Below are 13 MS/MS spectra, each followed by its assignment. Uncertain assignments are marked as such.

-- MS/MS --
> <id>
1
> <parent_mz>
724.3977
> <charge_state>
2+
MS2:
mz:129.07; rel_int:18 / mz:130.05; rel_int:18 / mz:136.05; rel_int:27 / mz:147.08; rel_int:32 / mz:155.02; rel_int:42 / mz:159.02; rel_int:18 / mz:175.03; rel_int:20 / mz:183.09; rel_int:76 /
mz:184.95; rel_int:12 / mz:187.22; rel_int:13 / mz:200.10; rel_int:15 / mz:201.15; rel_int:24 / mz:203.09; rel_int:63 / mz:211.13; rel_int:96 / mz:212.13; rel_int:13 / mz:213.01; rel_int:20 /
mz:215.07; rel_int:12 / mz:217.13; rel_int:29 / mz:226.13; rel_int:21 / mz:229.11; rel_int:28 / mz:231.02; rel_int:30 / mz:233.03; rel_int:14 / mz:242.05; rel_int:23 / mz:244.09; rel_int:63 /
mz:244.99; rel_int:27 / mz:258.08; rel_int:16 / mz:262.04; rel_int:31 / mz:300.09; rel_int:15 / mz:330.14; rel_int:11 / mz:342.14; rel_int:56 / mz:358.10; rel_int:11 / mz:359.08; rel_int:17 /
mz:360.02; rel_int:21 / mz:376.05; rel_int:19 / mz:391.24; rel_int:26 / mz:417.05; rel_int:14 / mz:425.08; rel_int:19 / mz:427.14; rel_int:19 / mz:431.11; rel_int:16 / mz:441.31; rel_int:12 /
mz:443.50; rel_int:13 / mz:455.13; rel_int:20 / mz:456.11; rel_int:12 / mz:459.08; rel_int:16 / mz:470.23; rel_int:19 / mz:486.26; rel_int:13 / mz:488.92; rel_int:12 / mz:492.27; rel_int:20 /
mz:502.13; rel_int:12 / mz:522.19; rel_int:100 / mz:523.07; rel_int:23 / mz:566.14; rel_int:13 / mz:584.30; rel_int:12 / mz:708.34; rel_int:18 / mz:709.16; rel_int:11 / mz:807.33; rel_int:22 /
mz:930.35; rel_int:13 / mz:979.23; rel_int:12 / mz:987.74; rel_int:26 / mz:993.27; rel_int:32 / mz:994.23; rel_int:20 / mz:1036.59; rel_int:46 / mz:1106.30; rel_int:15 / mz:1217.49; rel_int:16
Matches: no reliable match
Measured neutral mass: 1446.781 Da

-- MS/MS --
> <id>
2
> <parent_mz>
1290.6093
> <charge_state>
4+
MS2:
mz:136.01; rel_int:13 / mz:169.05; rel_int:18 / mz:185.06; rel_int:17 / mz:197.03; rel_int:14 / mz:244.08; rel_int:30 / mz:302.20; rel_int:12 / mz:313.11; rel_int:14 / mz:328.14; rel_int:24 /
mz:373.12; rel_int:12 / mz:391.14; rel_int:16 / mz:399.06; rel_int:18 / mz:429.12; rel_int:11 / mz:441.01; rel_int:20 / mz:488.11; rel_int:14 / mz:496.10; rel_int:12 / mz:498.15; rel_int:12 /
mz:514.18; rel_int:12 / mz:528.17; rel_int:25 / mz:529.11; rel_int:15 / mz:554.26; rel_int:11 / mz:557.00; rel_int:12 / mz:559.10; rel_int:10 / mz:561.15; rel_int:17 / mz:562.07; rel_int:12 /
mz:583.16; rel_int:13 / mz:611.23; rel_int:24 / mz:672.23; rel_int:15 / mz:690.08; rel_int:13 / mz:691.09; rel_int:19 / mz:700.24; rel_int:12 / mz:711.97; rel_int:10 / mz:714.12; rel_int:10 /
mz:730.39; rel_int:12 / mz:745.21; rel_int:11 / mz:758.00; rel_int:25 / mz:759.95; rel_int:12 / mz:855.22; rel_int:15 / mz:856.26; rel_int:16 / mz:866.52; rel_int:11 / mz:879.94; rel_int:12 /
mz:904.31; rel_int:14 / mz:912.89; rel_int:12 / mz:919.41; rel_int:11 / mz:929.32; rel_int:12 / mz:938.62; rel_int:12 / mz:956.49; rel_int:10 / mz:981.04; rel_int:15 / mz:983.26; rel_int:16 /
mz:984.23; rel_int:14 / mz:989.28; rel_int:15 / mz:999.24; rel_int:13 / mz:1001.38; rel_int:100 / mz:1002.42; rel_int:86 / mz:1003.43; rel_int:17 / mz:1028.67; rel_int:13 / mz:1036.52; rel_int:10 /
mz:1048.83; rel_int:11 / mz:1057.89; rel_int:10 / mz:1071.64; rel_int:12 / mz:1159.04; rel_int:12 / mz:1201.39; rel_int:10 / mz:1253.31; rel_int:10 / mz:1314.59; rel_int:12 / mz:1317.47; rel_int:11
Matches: no reliable match
Measured neutral mass: 5158.408 Da

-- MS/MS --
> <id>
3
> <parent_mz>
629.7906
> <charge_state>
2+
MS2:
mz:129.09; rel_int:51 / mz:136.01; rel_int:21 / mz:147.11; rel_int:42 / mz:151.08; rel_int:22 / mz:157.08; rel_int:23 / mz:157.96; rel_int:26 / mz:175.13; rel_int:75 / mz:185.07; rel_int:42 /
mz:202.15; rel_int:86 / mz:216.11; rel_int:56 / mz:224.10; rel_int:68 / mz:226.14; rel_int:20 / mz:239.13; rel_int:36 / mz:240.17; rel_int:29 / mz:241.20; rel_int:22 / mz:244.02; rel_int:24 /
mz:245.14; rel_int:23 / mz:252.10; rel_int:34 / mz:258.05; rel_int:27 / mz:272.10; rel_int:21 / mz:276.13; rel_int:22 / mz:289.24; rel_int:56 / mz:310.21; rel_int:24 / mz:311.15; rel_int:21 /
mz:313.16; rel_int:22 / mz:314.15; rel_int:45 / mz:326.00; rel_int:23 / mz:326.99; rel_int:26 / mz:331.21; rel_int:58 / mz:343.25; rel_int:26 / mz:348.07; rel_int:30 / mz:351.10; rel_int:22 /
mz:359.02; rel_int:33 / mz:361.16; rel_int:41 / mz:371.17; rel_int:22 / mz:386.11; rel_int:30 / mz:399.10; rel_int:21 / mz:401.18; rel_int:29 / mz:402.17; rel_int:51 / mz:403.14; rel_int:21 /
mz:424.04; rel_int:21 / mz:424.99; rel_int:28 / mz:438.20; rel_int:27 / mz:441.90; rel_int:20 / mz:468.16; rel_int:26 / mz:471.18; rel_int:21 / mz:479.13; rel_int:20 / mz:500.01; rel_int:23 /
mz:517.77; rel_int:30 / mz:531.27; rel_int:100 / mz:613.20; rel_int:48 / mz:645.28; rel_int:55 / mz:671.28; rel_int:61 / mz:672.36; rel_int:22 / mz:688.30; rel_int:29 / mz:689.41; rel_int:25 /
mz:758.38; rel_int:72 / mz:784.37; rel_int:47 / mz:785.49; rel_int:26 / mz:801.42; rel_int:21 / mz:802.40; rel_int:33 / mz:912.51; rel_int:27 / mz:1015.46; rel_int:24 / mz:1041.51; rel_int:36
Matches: no reliable match
Measured neutral mass: 1257.567 Da

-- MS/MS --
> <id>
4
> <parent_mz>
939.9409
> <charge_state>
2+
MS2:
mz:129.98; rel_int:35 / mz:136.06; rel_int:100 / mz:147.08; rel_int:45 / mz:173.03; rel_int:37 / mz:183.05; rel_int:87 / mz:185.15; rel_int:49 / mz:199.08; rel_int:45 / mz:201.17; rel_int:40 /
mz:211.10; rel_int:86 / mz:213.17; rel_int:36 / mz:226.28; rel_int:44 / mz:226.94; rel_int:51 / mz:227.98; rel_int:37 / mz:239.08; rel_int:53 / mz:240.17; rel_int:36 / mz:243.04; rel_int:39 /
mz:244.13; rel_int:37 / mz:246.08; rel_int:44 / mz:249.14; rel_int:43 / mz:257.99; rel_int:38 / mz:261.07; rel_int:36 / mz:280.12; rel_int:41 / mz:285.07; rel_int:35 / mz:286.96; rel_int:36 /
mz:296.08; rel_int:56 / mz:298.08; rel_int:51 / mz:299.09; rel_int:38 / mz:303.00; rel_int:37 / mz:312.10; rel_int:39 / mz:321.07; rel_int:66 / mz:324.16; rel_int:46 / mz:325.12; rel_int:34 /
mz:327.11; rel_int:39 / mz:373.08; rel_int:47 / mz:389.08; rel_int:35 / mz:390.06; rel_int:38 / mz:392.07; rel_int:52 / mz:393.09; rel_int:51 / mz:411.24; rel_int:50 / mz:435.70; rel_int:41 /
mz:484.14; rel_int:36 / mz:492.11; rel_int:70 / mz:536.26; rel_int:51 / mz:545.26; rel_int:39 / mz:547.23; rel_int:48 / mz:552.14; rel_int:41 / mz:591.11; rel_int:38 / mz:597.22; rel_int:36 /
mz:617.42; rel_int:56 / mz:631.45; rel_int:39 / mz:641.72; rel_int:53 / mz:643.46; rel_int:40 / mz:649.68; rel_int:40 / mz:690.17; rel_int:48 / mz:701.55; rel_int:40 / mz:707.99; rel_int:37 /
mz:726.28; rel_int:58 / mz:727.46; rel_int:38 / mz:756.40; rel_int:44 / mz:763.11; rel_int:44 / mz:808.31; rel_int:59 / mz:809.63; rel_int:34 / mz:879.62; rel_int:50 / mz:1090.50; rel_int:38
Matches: {"CVYPKS[+79.9663]LQAQPVT[+79.9663]GVK picked at isotope +1": "possible, 50%", "CVY[+79.9663]PKSLQAQPVT[+79.9663]GVK picked at isotope +1": "unlikely, 15%"}
These differ only in where the modification sits.
Measured neutral mass: 1877.867 Da (M+1 peak)
Peak identities (top candidate): 136.06 [imm. Y]; 147.08 [y1]; 246.08 [y2]; 303.00 [y3]; 484.14 [y4]; 591.11 [b5]; 808.31 [y7]; 879.62 [y8]

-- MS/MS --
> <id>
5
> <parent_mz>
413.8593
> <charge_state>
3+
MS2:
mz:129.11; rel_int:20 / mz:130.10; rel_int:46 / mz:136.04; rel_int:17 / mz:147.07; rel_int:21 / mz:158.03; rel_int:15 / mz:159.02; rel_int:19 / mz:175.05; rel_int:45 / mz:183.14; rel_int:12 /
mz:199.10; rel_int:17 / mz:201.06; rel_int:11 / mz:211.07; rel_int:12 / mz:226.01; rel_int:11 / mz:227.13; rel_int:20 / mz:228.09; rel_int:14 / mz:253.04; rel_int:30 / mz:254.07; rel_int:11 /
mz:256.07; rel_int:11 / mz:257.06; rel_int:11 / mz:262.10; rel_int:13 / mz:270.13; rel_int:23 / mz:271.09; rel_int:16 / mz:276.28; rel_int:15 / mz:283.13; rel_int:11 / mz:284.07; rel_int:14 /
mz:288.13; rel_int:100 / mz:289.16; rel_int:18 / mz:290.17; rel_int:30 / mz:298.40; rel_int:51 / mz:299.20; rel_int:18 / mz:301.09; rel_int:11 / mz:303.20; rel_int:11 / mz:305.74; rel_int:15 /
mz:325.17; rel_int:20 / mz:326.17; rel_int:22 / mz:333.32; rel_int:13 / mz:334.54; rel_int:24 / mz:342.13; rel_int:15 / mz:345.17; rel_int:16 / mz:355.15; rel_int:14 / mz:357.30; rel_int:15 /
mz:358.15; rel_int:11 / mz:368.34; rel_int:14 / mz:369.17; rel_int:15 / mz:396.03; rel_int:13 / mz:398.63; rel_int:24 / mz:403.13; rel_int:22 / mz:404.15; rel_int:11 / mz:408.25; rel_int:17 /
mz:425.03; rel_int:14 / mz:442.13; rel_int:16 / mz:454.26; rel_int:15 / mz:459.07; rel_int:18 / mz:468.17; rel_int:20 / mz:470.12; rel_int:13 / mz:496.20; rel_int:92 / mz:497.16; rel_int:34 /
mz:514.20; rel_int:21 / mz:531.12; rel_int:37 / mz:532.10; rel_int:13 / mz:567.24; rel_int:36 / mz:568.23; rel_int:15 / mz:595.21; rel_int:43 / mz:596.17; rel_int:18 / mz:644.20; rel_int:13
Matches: unassigned
Measured neutral mass: 1238.556 Da

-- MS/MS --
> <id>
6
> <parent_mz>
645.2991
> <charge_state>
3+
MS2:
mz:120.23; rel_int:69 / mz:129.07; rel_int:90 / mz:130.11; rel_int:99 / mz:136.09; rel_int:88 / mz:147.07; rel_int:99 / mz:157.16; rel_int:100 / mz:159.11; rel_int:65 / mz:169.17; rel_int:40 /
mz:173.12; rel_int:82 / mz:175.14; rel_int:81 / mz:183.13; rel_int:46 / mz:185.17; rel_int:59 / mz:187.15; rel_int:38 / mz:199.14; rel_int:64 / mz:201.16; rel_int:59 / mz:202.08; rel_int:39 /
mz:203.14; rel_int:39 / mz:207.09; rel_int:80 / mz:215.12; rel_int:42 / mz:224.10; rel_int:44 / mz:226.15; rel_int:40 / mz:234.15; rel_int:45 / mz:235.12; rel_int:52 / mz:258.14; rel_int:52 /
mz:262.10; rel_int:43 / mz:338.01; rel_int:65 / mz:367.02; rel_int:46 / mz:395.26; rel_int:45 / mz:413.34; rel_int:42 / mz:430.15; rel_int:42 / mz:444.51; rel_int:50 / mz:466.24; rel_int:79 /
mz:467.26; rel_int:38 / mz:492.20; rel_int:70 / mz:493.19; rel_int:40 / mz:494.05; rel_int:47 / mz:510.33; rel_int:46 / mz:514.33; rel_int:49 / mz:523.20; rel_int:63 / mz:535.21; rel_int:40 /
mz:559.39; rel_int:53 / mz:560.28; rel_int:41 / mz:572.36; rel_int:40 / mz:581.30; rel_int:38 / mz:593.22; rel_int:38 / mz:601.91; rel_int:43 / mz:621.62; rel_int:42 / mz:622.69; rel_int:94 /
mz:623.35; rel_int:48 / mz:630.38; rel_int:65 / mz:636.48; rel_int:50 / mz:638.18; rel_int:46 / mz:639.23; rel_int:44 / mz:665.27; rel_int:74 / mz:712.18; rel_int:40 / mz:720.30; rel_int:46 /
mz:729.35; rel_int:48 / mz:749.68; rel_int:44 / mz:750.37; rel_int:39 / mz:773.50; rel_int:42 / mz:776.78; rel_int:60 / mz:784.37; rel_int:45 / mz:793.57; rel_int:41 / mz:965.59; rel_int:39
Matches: no peptide assigned
Measured neutral mass: 1932.875 Da

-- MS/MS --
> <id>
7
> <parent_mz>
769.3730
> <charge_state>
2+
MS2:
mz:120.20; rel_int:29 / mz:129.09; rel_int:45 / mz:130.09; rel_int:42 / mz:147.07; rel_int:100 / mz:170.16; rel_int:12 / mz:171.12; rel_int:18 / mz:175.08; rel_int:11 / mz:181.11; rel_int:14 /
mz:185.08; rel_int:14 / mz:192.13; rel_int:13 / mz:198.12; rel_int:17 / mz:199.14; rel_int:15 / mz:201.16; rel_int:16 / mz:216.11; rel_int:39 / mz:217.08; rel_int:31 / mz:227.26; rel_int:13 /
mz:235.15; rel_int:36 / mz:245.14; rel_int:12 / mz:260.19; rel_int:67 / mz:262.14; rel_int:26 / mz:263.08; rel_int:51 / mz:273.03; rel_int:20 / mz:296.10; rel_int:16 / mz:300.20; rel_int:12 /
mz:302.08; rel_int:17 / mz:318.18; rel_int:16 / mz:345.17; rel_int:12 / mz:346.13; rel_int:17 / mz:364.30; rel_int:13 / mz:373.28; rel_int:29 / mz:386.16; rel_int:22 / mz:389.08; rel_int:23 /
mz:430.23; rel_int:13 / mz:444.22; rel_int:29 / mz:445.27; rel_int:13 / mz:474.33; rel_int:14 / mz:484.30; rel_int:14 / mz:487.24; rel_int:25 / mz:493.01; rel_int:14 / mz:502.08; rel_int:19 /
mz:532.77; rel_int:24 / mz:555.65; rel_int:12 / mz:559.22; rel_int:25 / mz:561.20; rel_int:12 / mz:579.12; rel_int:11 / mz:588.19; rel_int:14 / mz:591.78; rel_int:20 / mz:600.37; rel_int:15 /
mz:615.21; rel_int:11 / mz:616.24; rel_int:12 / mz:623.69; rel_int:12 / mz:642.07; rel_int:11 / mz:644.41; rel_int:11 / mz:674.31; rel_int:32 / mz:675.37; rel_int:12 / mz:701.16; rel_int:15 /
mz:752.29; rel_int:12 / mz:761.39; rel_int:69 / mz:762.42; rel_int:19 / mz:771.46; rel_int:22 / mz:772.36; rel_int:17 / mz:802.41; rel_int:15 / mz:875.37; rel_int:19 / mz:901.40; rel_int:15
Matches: {"LDM[+15.9949]VLSHS[+79.9663]DALLK": "possible, 50%", "LDM[+15.9949]VLS[+79.9663]HSDALLK": "possible, 50%"}
These differ only in where the modification sits.
Measured neutral mass: 1536.731 Da
Peak identities (top candidate): 129.09 [y1-H2O]; 147.07 [y1]; 201.16 [a2]; 260.19 [y2]; 373.28 [y3]; 444.22 [y4]; 559.22 [y5]; 588.19 [b5]

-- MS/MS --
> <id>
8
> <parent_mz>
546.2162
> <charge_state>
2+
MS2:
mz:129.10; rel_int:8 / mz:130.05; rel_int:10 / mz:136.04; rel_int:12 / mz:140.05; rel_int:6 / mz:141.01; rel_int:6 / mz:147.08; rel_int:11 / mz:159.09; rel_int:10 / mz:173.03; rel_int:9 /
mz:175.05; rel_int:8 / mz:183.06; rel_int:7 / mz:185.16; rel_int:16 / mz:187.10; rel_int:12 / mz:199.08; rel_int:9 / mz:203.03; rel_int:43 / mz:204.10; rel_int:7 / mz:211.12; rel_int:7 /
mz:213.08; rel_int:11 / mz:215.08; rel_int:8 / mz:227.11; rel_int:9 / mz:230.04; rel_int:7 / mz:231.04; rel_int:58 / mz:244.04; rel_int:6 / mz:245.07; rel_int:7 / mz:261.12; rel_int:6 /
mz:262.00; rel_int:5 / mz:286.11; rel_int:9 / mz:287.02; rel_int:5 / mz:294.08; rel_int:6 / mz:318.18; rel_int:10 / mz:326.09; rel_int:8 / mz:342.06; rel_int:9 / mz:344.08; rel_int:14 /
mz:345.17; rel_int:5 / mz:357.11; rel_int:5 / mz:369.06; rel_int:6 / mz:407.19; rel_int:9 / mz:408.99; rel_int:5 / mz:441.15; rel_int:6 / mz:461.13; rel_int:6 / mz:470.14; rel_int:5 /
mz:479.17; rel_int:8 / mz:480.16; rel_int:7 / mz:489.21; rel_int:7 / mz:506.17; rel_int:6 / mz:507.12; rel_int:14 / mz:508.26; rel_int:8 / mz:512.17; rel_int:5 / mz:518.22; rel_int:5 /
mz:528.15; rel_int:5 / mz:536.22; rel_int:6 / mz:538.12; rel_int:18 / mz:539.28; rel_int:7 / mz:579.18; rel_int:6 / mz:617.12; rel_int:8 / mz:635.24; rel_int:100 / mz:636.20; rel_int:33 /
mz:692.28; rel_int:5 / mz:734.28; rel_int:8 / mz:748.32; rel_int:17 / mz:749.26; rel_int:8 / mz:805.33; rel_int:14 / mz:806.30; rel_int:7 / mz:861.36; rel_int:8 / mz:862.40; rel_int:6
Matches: unknown
Measured neutral mass: 1090.418 Da

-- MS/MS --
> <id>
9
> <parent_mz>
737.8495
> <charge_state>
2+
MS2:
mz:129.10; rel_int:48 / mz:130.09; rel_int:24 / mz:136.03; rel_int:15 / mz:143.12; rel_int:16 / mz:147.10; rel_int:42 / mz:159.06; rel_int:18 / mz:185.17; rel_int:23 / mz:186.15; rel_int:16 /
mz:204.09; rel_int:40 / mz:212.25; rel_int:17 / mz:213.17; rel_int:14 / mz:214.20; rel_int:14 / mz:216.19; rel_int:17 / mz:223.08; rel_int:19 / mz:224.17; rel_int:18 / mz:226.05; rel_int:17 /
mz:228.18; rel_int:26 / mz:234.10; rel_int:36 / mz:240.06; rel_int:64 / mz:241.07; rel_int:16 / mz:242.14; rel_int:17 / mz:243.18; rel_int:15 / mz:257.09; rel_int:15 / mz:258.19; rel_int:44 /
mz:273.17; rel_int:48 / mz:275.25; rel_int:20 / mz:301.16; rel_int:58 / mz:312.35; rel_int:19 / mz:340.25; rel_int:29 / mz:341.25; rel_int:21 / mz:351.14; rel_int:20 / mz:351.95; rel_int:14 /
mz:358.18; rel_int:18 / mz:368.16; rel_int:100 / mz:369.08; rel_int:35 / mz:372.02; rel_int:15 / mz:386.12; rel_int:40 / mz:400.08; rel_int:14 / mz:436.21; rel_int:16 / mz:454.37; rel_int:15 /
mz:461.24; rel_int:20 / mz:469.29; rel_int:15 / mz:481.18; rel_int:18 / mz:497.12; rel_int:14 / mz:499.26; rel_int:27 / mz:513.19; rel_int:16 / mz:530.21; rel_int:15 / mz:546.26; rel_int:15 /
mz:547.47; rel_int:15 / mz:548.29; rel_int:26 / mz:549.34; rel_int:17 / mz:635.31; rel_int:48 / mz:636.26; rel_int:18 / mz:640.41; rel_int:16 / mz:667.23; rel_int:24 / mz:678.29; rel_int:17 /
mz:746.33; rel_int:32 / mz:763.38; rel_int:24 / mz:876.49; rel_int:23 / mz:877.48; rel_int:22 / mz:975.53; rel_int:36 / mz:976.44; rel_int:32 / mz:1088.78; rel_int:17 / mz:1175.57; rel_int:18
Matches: no reliable match
Measured neutral mass: 1473.684 Da

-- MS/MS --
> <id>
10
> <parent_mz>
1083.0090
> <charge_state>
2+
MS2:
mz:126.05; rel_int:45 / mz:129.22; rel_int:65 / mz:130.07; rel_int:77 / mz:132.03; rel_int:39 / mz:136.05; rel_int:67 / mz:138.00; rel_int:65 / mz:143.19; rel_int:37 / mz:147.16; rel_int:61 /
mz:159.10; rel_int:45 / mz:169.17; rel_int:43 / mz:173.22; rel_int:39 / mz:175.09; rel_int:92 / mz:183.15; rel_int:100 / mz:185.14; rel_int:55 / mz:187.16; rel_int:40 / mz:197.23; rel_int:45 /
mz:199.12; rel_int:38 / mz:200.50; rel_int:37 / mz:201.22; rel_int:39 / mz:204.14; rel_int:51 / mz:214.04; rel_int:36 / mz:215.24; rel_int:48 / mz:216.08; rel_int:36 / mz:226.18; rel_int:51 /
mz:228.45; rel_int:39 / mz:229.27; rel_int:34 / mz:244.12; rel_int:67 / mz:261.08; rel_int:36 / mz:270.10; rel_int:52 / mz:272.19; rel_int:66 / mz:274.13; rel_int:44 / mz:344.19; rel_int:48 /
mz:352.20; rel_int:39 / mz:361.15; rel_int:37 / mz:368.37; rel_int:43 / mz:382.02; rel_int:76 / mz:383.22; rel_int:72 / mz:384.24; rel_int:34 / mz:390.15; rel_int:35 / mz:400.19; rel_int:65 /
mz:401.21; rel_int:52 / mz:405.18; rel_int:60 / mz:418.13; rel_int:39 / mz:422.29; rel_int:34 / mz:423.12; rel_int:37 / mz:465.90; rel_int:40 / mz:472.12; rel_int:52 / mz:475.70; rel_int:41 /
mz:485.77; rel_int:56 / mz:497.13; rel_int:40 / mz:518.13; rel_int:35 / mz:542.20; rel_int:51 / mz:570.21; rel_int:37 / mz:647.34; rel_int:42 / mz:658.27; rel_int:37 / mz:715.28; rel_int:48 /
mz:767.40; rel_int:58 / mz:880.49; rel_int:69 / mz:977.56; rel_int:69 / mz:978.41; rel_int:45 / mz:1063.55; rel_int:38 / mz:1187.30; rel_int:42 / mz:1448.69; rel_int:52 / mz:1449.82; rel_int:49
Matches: none found
Measured neutral mass: 2164.003 Da

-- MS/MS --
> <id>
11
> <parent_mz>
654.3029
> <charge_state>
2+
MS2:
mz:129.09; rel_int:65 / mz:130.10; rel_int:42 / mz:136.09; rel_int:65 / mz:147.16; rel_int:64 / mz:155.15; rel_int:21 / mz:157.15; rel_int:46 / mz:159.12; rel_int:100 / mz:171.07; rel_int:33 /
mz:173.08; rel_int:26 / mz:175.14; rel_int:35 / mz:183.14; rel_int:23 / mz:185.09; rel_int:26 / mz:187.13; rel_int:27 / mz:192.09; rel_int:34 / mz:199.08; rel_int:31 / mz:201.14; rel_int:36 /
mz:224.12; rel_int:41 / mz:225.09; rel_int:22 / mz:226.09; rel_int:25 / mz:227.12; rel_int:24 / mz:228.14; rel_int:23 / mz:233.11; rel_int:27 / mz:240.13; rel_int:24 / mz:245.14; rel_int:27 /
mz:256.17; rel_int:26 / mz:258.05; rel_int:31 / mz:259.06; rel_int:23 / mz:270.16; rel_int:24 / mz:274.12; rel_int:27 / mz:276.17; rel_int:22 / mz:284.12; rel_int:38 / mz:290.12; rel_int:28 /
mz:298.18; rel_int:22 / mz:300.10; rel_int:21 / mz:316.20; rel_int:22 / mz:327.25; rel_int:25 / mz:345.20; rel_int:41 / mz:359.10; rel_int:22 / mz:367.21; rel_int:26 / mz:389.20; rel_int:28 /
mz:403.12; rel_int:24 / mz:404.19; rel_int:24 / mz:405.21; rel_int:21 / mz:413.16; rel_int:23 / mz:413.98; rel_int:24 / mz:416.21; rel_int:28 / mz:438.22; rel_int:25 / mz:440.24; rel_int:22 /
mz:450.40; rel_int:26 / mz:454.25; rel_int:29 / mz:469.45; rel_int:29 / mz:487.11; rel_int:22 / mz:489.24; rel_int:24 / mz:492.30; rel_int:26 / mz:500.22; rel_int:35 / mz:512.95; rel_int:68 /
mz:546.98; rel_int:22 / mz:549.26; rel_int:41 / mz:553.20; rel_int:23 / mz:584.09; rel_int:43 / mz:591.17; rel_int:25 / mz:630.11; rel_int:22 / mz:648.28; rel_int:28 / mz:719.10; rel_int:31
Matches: {"GAPVC[+57.0215]AS[+79.9663]APAAVR picked at isotope +1": "confident, 99%"}
Elemental formula: C51H88N17O19PS | Monoisotopic mass: 1305.5901 Da | Explained intensity: 16% | Bond coverage: 6 of 12 | Measured neutral mass: 1306.591 Da (M+1 peak)
Peak identities: 129.09 [b2]; 157.15 [y1-H2O]; 175.14 [y1]; 226.09 [b3]; 256.17 [y2-H2O]; 274.12 [y2]; 327.25 [y3-H2O or y7-H3PO4^2+]; 345.20 [y3]; 416.21 [y4]

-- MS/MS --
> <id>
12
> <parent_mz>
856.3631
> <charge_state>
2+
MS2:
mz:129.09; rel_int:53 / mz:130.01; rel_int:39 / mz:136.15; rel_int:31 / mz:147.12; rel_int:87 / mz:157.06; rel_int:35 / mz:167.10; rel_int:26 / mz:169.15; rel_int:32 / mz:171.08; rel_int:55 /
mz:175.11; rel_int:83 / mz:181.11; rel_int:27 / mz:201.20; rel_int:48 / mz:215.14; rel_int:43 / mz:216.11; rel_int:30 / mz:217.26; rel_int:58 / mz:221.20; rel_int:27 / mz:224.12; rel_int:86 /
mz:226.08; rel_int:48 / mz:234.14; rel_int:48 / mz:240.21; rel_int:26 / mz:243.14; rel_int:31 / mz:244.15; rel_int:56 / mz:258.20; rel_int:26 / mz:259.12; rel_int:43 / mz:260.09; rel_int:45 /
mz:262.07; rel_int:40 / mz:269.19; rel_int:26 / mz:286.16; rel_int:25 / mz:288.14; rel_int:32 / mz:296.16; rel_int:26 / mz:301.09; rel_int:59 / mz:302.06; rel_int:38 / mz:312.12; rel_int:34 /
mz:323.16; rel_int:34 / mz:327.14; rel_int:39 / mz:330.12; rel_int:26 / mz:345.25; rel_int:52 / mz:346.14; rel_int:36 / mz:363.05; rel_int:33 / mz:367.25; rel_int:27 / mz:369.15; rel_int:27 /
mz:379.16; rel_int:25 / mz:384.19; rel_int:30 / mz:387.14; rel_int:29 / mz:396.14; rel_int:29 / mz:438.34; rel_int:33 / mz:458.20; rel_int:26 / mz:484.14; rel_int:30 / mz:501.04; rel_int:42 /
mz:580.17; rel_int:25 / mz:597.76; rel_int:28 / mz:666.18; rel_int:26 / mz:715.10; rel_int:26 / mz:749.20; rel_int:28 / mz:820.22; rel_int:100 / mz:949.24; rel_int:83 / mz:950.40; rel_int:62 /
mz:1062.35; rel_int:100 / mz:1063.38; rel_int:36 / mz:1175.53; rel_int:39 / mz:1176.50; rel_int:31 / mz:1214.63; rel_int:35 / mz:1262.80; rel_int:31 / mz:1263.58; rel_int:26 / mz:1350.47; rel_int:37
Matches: {"QSSQDNEVKS[+79.9663]S[+79.9663]TLK picked at isotope +1": "unlikely, 30%", "QSSQDNEVKS[+79.9663]ST[+79.9663]LK picked at isotope +1": "unlikely, 25%", "ESS[+79.9663]KDTQHGDALESK": "unlikely, 10%", "QSSQDNEVKSS[+79.9663]T[+79.9663]LK picked at isotope +1": "unlikely, 5%"}
Measured neutral mass: 1710.712 Da (M+1 peak)
Peak identities (top candidate): 129.09 [y1-H2O]; 147.12 [y1]; 260.09 [y2]; 286.16 [b3-NH3]; 1350.47 [b11]

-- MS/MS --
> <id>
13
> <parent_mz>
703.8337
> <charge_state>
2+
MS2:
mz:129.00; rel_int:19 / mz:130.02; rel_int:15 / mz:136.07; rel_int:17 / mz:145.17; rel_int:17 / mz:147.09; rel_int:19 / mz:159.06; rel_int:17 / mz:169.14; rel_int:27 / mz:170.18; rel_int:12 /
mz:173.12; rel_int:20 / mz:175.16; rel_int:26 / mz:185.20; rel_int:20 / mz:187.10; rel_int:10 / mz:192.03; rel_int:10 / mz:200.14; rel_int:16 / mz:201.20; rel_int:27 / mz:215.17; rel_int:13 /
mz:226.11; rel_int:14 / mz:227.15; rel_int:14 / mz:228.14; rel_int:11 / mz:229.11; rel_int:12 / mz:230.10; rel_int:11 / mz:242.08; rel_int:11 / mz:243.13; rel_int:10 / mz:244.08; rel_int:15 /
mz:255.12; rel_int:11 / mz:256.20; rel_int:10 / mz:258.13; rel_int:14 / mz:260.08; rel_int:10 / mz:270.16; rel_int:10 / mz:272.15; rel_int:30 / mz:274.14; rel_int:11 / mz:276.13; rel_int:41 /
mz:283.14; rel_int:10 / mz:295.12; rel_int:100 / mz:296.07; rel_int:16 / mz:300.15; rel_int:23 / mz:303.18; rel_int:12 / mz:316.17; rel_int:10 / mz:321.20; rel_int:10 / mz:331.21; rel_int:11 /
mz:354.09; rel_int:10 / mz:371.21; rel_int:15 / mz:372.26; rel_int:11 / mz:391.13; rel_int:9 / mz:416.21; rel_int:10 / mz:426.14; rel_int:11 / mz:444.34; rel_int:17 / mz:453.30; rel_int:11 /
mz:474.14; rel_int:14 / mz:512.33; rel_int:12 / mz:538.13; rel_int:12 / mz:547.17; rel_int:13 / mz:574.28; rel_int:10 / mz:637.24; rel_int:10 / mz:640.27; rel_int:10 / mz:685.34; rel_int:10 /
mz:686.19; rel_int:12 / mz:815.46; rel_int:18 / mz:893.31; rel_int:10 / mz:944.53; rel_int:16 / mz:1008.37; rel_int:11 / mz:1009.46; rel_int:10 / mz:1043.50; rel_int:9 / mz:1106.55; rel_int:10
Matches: no peptide assigned
Measured neutral mass: 1405.653 Da

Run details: Origin (species): Mus musculus. The data come from Orbitrap Fusion Lumos. The fragment scans are low resolution (about ±0.5 m/z).